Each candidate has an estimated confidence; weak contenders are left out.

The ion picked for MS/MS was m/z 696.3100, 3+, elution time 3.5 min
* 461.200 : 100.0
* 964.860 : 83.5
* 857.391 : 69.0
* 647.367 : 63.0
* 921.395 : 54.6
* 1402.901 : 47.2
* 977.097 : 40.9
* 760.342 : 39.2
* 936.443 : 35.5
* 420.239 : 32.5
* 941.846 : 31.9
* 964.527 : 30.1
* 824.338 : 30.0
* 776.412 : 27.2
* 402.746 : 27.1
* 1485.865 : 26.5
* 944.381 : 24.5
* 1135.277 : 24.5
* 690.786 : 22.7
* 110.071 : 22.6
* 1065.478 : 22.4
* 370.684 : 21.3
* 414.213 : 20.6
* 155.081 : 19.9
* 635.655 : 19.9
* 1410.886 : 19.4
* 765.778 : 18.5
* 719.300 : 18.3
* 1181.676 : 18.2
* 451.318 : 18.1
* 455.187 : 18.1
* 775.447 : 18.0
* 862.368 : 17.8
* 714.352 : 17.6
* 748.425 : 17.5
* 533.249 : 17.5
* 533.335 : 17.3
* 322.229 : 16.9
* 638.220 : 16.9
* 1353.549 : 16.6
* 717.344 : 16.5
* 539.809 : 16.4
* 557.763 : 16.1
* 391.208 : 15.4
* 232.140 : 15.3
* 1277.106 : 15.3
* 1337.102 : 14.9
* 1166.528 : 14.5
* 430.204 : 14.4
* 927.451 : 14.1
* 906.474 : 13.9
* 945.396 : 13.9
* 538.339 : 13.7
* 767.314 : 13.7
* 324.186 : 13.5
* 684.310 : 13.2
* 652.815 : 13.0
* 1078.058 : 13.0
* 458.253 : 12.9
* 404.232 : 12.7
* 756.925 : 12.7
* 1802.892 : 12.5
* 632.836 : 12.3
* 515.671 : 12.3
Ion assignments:
y2: 232.140
b1: 420.239
y4-CH4SO: 430.204
y8²⁺: 461.200
b3: 647.367
y7-CH4SO: 760.342
y6: 767.314
b4: 776.412
y7: 824.338
y8-CH4SO: 857.391
y8: 921.395
b5: 936.443
b6: 1065.478
b7: 1166.528
Candidate sequences:
1. [TMTpro]-DINEC[Carbamidomethyl]ETPGIC[Carbamidomethyl]M[Oxidation]N[Deamidated]GR [secure, 98%]
PTMs: a TMTpro tag on the N-terminus, carbamidomethylation on C5, carbamidomethylation on C11, oxidation on M12 and deamidation on N13
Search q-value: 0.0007
From protein: Fibrillin-1 (FBN1, P35555)
Residues: 613-627
Species: Homo sapiens
Observed mass: 2085.908 Da

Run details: Sample from Homo sapiens. Recorded for this sample: run type: fraction series; material: spinal cord tissue; extract: high-pH reversed-phase peptide fraction; fraction: 25. Protein digestion was performed with trypsin. The spectra come from Orbitrap Astral, and fragmentation was by HCD.